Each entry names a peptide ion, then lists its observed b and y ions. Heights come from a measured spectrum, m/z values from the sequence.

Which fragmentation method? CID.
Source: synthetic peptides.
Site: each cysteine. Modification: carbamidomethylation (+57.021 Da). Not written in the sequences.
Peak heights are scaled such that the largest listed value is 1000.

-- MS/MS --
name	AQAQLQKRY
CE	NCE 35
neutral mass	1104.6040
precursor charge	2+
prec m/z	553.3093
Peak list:
182.08 = 196 = y1+, 200.10 = 16 = b2+, 271.14 = 28 = b3+, 338.18 = 53 = y2+, 354.21 = 36 = y5++, 384.72 = 35 = b7++,
399.20 = 27 = b4+, 418.24 = 39 = y6++, 453.76 = 314 = y7++, 462.77 = 1000 = b8++, 466.28 = 47 = y3+, 512.28 = 113 = b5+,
594.34 = 33 = y4+, 640.34 = 53 = b6+, 707.42 = 45 = y5+, 768.44 = 140 = b7+, 835.48 = 38 = y6+, 906.52 = 56 = y7+,
924.54 = 254 = b8+, 1034.57 = 7 = y8+

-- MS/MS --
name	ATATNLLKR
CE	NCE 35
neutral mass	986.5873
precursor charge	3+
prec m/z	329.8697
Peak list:
152.11 = 1 = y2++, 173.09 = 166 = b2+, 175.12 = 37 = y1+, 208.65 = 1 = y3++, 244.13 = 28 = b3+, 265.19 = 5 = y4++,
303.21 = 38 = y2+, 322.22 = 11 = y5++, 345.18 = 3 = b4+, 372.74 = 59 = y6++, 408.26 = 1000 = y7++, 416.30 = 27 = y3+,
458.78 = 142 = y8++, 459.22 = 81 = b5+, 529.38 = 3 = y4+, 572.30 = 4 = b6+, 643.42 = 1 = y5+, 744.47 = 1 = y6+

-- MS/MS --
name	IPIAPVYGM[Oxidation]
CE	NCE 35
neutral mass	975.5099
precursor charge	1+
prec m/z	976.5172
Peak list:
324.23 = 3 = b3+, 386.14 = 169 = y3+, 395.27 = 31 = b4+, 485.21 = 16 = y4+, 492.32 = 22 = b5+, 582.26 = 1000 = y5+,
591.39 = 231 = b6+, 653.30 = 449 = y6+, 754.45 = 309 = b7+, 766.38 = 23 = y7+, 811.47 = 196 = b8+, 863.43 = 115 = y8+

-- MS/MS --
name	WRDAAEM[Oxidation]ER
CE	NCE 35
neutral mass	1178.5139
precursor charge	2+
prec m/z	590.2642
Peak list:
175.12 = 185 = y1+, 265.13 = 4 = b4++, 300.65 = 19 = b5++, 304.16 = 66 = y2+, 326.14 = 335 = y5++, 343.19 = 504 = b2+,
419.17 = 2 = y7++, 451.20 = 368 = y3+, 458.21 = 1000 = b3+, 497.22 = 59 = y8++, 503.21 = 62 = b8++, 529.25 = 205 = b4+,
600.29 = 121 = b5+, 651.28 = 91 = y5+, 722.31 = 745 = y6+, 729.33 = 894 = b6+, 837.34 = 769 = y7+, 876.37 = 140 = b7+,
1005.41 = 523 = b8+